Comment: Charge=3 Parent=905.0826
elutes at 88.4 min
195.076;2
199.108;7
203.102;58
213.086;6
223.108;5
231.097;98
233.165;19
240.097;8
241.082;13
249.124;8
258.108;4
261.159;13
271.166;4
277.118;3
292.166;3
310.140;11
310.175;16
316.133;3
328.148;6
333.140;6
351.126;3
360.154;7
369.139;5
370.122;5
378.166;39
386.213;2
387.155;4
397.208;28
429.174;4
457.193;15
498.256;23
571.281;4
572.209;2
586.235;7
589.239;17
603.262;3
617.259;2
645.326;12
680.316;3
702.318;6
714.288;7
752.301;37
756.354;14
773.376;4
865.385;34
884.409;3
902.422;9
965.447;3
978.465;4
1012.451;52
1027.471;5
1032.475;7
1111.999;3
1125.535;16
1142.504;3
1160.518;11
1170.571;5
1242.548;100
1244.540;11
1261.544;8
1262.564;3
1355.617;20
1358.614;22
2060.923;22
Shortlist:
* TEFLYMGREDLPTEEEQFTSYK, confident
Modifications: none | Formula: C121H177N27O42S | Monoisotopic mass: 2712.2265 Da | Error: -0.2 ppm | Intensity explained: 68% | Backbone bonds with an ion: 13 of 21 | Organism: Priestia megaterium | Neutral mass: 2712.226 Da | Order not shown by the fragments: T1-E2, Y5-D10, Y21-K22
Identified fragments: y2 = 310.175 | y3 = 397.208 | y3^2 = 199.108 | y4 = 498.256 | y5 = 645.326 | y6 = 773.376 | y7 = 902.422 | y9 = 1160.518 | y10 = 1261.544 | y11 = 1358.614 | y18^2 = 1111.999 | b2 = 231.097 | b3 = 378.166 | b10 = 1242.548 | b11 = 1355.617 | y2-H2O = 292.166 | y6-NH3 = 756.354 | y7-H2O = 884.409 | y9-H2O = 1142.504 | y10-NH3 = 1244.540 | b2-H2O = 213.086 | b3-H2O = 360.154 | a2 = 203.102 | int. FL-CO = 233.165 | int. EQ-H2O = 240.097 | int. FT = 249.124 | int. EQ = 258.108 | int. FL = 261.159 | int. EF = 277.118 | int. PTE-H2O = 310.140 | int. PTE = 328.148 | int. PTEE = 457.193 | int. PTEEE = 586.235 | int. PTEEEQ = 714.288

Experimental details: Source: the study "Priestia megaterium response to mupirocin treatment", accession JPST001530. Sample source (organism): Priestia megaterium NBRC 15308 = ATCC 14581. Sample details: strain: NBRC 15308 (ATCC 14581). Enzyme used for proteolysis: trypsin. Which instrument? Q Exactive.